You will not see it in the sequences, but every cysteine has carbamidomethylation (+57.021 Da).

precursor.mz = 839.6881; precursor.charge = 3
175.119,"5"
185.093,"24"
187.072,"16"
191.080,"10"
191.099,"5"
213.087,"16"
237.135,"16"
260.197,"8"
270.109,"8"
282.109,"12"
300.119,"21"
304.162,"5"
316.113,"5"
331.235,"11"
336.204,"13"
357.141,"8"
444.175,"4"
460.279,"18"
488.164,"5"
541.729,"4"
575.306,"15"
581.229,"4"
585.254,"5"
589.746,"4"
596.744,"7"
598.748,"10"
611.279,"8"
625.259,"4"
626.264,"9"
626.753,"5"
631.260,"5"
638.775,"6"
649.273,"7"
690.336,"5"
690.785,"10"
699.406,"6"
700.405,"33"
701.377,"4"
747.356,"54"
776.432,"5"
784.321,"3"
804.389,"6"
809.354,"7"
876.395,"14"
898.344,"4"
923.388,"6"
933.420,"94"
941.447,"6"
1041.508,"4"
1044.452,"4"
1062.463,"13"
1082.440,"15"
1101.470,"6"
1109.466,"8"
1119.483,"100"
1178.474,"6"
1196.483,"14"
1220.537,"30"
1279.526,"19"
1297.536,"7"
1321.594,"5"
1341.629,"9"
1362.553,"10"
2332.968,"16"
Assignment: SPDGSVEHTGDNTTGEGEGDDEAIK, 0.99
Modified residues: none; Formula: C99H153N29O48; Monoisotopic mass: 2516.0423 Da; Precursor error: +0.1 ppm; Cleavages seen: 19 of 24; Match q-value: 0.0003; Source protein: General stress protein 16U (yceD8, A0ABY3Z8F8); Order not shown by the fragments: S1-P2, V6-E7, T9-D11, I24-K25
Fragment ions: 185.093 b2; 187.072 internal GE; 213.087 internal PD; 260.197 y2; 270.109 internal PDG; 282.109 b3-H2O; 300.119 b3; 316.113 internal EGE; 331.235 y3; 357.141 b4; 444.175 b5; 460.279 y4; 541.729 b11++; 575.306 y5; 585.254 internal PDGSVE; 589.746 b12-H2O++; 598.748 b12++; 649.273 b13++; 690.336 y6; 690.785 b14-H2O++; 747.356 y7; 784.321 b16-NH3++; 809.354 b8; 876.395 y8; 923.388 y18++; 933.420 y9; 1044.452 y10-H2O; 1062.463 y10; 1082.440 b11; 1101.470 y11-H2O; 1109.466 y22++; 1119.483 y11; 1178.474 b12-H2O; 1196.483 b12; 1220.537 y12; 1279.526 b13-H2O; 1297.536 b13; 1321.594 y13; 2332.968 y23

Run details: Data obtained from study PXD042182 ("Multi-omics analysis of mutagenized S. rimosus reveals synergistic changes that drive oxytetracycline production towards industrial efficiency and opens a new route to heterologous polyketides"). The sample was prepared from Streptomyces rimosus subsp. rimosus. The digest was prepared with trypsin. Note that the instrument was Q Exactive HF. Peaks come from MaxQuant's processed lists, in which most multiply charged fragments are given as 1+.